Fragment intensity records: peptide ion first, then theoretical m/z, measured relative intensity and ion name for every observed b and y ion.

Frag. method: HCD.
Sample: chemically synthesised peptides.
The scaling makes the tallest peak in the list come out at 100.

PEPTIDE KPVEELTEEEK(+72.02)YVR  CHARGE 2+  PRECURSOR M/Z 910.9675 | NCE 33
  (175.119,100%) = y1
  (226.155,9%) = b2
  (274.187,5%) = y2
  (325.223,15%) = b3
  (437.251,8%) = y3
  (583.309,8%) = b5
  (637.367,6%) = y4
  (696.393,11%) = b6
  (766.409,12%) = y5
  (846.920,5%) = y13++
  (895.452,20%) = y6
  (926.483,5%) = b8
  (1024.495,27%) = y7
  (1125.542,48%) = y8
  (1238.626,36%) = y9
  (1367.669,28%) = y10
  (1384.684,9%) = b11
  (1496.712,47%) = y11
  (1595.780,33%) = y12
  (1692.833,37%) = y13

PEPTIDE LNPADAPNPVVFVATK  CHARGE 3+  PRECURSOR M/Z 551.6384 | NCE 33
  (147.113,17%) = y1
  (228.134,47%) = b2
  (248.160,14%) = y2
  (319.198,27%) = y3
  (325.187,4%) = b3
  (418.266,17%) = y4
  (430.766,26%) = y8++
  (511.251,7%) = b5
  (565.334,36%) = y5
  (582.288,26%) = b6
  (664.403,100%) = y6
  (713.390,6%) = y14++
  (763.471,23%) = y7
  (793.384,13%) = b8
  (860.524,68%) = y8
  (890.437,6%) = b9
  (974.567,5%) = y9
  (1071.620,21%) = y10
  (1142.657,5%) = y11
  (1257.684,4%) = y12

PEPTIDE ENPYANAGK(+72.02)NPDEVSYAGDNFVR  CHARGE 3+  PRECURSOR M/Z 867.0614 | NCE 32
  (175.119,34%) = y1
  (244.093,17%) = b2
  (274.187,7%) = y2
  (341.146,10%) = b3
  (354.177,3%) = y6++
  (421.256,2%) = y3
  (471.227,5%) = y8++
  (504.209,9%) = b4
  (509.235,2%) = b9++
  (535.299,19%) = y4
  (564.278,1%) = y10++
  (566.257,3%) = b10++
  (575.246,16%) = b5
  (650.326,16%) = y5
  (686.312,3%) = y12++
  (689.289,8%) = b6
  (707.347,61%) = y6
  (734.839,6%) = y13++
  (736.818,3%) = b13++
  (760.326,6%) = b7
  (778.384,61%) = y7
  (786.352,1%) = b14++
  (941.448,52%) = y8
  (1017.464,9%) = b9
  (1028.480,100%) = y9
  (1127.548,16%) = y10
  (1131.506,8%) = b10
  (1256.591,12%) = y11
  (1371.618,4%) = y12
  (1468.670,12%) = y13
  (1571.697,1%) = b14
  (1582.713,2%) = y14
  (1658.729,1%) = b15

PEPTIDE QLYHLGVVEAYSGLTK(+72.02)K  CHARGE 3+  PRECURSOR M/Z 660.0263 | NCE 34
  (147.113,18%) = y1
  (224.642,2%) = y3++
  (242.150,8%) = b2
  (347.229,40%) = y2
  (353.211,2%) = y6++
  (356.692,5%) = b6++
  (405.213,4%) = b3
  (406.227,6%) = b7++
  (434.742,4%) = y7++
  (448.277,42%) = y3
  (455.761,7%) = b8++
  (520.282,12%) = b9++
  (542.272,7%) = b4
  (555.801,2%) = b10++
  (561.361,21%) = y4
  (618.382,67%) = y5
  (637.332,10%) = b11++
  (655.356,14%) = b5
  (705.414,100%) = y6
  (712.378,18%) = b6
  (811.446,50%) = b7
  (868.477,64%) = y7
  (910.515,20%) = b8
  (939.515,38%) = y8
  (1039.557,19%) = b9
  (1068.557,28%) = y9
  (1110.594,29%) = b10
  (1167.626,6%) = y10
  (1273.658,3%) = b11
  (1323.715,3%) = y12

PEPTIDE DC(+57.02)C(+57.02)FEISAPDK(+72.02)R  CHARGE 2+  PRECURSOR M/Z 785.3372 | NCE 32
  (175.119,50%) = y1
  (375.235,81%) = y2
  (490.262,2%) = y3
  (494.259,1%) = y8++
  (583.164,1%) = b4
  (587.315,68%) = y4
  (658.352,33%) = y5
  (745.384,100%) = y6
  (858.468,65%) = y7
  (987.511,44%) = y8
  (1134.579,29%) = y9

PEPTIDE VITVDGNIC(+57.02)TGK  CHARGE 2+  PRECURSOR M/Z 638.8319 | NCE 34
  (147.113,16%) = y1
  (204.134,10%) = y2
  (213.160,64%) = b2
  (305.182,16%) = y3
  (314.207,21%) = b3
  (465.213,44%) = y4
  (482.232,2%) = y9++
  (578.297,14%) = y5
  (692.340,4%) = y6
  (749.361,45%) = y7
  (864.388,96%) = y8
  (1064.504,100%) = y10
  (1177.588,5%) = y11